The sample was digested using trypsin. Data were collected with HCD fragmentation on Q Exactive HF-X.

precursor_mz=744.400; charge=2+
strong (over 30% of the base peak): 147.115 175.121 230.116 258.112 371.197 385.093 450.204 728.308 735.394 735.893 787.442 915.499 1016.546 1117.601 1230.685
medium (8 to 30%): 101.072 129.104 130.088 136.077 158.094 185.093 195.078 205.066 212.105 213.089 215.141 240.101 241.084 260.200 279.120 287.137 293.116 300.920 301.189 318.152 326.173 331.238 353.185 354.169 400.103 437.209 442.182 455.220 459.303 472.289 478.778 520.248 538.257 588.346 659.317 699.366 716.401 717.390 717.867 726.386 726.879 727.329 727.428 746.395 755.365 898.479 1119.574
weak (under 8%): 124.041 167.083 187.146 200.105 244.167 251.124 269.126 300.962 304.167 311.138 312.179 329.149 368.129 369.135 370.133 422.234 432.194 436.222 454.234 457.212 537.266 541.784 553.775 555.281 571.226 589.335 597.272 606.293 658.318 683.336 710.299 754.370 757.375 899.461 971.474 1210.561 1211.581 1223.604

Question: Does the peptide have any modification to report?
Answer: No, nothing to report.

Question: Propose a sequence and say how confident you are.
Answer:
* QELTTQAQEQAIK (secure, 99%)

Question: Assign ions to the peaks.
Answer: a1 at 101.072 | y1-H2O at 129.104 | y1-NH3 at 130.088 | y1 at 147.115 | int. LT-CO at 187.146 | int. QA at 200.105 | int. LT at 215.141 | a2 at 230.116 | b2-H2O at 240.101 | b2-NH3 at 241.084 | b2 at 258.112 | y2 at 260.200 | int. AQE-H2O at 311.138 | int. AQE at 329.149 | y3 at 331.238 | b3-H2O at 353.185 | b3-NH3 at 354.169 | b3 at 371.197 | b4-H2O at 454.234 | b4-NH3 at 455.220 | int. QAQE at 457.212 | y4 at 459.303 | b5-H2O at 555.281 | y5 at 588.346 | y6 at 716.401 | p-H2O^2+ at 735.394 | p-H2O^2+ M+1 at 735.893 | b7-NH3 at 755.365 | y7 at 787.442 | y8-NH3 at 898.479 | y8 at 915.499 | y9 at 1016.546 | y10 at 1117.601 | b11-NH3 at 1211.581 | y11 at 1230.685

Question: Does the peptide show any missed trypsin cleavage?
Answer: None.

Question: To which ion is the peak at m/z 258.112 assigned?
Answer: The peak at m/z 258.112 is the ion b2, which here means the first 2 residues (QE), charge 1+.

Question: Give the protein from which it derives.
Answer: RNA-binding transcriptional accessory protein (KII88_06295, A0AB35FZN1, Leuconostoc gelidum), residues 298 to 310 (shared; other genes: 1).